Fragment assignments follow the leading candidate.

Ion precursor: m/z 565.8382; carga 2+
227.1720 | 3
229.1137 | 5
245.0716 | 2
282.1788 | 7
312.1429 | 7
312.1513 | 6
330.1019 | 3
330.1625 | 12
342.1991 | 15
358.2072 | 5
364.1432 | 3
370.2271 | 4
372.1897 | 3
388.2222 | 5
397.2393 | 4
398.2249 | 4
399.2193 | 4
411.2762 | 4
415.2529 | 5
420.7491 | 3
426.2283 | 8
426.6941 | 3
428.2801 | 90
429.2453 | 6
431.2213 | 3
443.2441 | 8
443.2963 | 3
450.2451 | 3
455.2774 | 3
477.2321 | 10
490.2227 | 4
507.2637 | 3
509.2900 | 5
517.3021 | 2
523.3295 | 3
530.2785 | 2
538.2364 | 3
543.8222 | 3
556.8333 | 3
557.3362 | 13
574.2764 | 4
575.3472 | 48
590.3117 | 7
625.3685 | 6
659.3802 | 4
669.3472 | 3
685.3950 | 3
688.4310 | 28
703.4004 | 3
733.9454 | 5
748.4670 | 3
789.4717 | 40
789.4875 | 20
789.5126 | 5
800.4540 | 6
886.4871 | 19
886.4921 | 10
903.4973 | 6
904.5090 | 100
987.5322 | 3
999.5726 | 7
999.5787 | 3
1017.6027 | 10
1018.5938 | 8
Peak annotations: 904.5090 (y8), 428.2801 (y4), 575.3472 (y5), 688.4310 (y6), 789.4875 (y7), 342.1991 (b3), 557.3362 (parent-17^2+), 330.1625 (internal LDT), 1017.6027 (y9), 886.4921 (y8-18), 477.2321 (internal DTLF), 443.2441 (b4), 282.1788 (internal PIA), 800.4540 (b7), 312.1513 (internal LDT-18), 429.2453 (internal FPIA), 415.2529 (a4), 509.2900 (y9^2+), 358.2072 (internal LFP), 999.5787 (y9-18), 685.3950 (b6-18), 556.8333 (parent-18^2+), 703.4004 (b6), 227.1720 (b2)
Shortlist:
- ILDTLFPIAK (prob. 99%)
PTMs: none
Theoretical neutral mass: 1129.6747 Da
Mass error: -11.4 ppm
Matched intensity: 66%
Bond coverage: 7 of 9
Stretches of unproven order: I8-K10

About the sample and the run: Protein digestion was performed with trypsin.